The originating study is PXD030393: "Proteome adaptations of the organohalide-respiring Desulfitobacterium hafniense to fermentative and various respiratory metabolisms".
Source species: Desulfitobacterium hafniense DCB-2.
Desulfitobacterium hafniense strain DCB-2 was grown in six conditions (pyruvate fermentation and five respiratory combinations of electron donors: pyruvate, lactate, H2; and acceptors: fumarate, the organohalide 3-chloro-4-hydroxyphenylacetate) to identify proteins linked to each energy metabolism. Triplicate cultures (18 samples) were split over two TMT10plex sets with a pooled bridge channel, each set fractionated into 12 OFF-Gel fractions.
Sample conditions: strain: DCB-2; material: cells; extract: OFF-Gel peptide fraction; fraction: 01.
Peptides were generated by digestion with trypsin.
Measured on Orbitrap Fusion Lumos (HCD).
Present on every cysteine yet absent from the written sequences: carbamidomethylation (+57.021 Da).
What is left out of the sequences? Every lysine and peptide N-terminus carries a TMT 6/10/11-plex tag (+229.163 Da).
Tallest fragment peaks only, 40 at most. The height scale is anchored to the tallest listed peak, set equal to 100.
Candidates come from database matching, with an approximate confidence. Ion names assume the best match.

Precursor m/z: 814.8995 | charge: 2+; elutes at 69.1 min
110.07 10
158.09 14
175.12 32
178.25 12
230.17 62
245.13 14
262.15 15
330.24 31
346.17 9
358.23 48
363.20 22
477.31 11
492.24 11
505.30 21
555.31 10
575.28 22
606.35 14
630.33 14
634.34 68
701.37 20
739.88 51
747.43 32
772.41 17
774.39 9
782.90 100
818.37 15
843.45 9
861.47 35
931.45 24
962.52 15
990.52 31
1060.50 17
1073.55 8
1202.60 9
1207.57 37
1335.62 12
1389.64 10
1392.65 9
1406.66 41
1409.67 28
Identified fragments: 175.12 is y1, 262.15 is y2, 363.20 is y3, 492.24 is y4, 358.23 is b1, 505.30 is b2, 634.34 is b3, 747.43 is b4, 861.47 is b5, 990.52 is b6, 158.09 is y1-NH3, 245.13 is y2-NH3, 346.17 is y3-NH3, 575.28 is y5-CH4SO, 818.37 is y7-CH4SO, 931.45 is y8-CH4SO, 1060.50 is y9-CH4SO, 1207.57 is y10-CH4SO, 1073.55 is b7-CH4SO, 1202.60 is b8-CH4SO, 330.24 is a1, 477.31 is a2, 606.35 is a3, 962.52 is a6, 782.90 is parent-CH4SO 2+, 230.17 is intact tag
Candidates, best first:
* QFEINEM[Oxidation]ETSR (99%)
Mods: oxidation on M7
Chemical formula: C65[13C]4H110N17[15N]O25S
Calculated monoisotopic mass: 1627.7715 Da
Precursor error: +8.0 ppm
Intensity explained: 74%
Bond coverage: 10 of 10
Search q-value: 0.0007
Protein: Uncharacterized protein (Dhaf_0589, B8FV09)
Location: 103-113
Species: Desulfitobacterium hafniense
Precursor neutral mass: 1627.784 Da